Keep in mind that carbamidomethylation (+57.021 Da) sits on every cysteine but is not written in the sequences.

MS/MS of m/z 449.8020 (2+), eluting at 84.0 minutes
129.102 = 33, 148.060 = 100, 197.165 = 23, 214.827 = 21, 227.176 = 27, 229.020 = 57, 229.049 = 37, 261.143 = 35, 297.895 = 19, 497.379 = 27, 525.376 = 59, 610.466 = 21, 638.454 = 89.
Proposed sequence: KVALLLLE 45%; alternatively KIALVILE 45%
Different peptides fit this precursor.
Neutral mass: 897.589 Da
Interpreted peaks for the first candidate:
y1 148.06
int(LL) 227.18
y2 261.14
a5 497.38
b5 525.38
a6 610.47
b6 638.45

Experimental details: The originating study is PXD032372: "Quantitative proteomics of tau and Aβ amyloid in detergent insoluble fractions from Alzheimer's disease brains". Sample: Homo sapiens. Sample details: material: frontal cortex; clinical group: Alzheimer's disease. Digestion enzyme: Lys-N. Spectra from Orbitrap Eclipse, fragmentation method HCD.